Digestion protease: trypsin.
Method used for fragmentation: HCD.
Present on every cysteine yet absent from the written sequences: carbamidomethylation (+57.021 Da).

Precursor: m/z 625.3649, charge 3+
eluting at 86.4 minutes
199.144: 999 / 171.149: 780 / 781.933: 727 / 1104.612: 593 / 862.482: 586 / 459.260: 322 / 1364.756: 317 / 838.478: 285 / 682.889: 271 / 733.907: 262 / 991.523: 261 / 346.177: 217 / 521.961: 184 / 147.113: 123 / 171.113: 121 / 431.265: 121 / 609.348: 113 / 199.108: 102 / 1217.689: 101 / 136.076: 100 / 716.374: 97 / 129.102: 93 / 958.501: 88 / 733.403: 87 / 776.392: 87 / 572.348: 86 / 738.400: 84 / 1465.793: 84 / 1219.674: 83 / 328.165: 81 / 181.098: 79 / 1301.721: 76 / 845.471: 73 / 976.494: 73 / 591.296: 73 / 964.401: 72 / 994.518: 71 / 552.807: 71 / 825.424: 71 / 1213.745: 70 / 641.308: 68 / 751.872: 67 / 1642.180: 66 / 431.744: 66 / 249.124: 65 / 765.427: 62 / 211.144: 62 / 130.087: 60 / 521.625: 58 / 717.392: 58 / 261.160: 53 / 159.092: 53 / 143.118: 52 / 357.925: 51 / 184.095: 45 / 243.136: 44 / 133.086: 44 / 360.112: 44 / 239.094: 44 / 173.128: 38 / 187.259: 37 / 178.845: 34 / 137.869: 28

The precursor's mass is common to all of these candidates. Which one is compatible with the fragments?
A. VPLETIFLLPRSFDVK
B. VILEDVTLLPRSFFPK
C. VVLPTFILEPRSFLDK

C, namely VVLPTFILEPRSFLDK. Count the b and y ions that match: 1 for A, 1 for B and 16 for C.

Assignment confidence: 99%
Peak identities: 129.102 (y1-H2O), 130.087 (y1-NH3), 147.113 (y1), 171.113 (int PT-CO), 171.149 (a2), 181.098 (int PT-H2O), 199.108 (int PT), 199.144 (b2), 211.144 (int LP), 243.136 (int LE), 249.124 (int TF), 261.160 (int FI), 328.165 (int PTF-H2O), 346.177 (int PTF), 431.744 (y7 2+), 459.260 (int LPTF), 521.625 (y13 3+), 552.807 (y9 2+), 572.348 (int PTFIL), 609.348 (y10 2+), 682.889 (y11 2+), 716.374 (int PRSFLD), 733.403 (y12 2+), 765.427 (y6), 781.933 (y13 2+), 838.478 (y14 2+), 862.482 (y7), 991.523 (y8), 1104.612 (y9), 1217.689 (y10), 1364.756 (y11), 1465.793 (y12)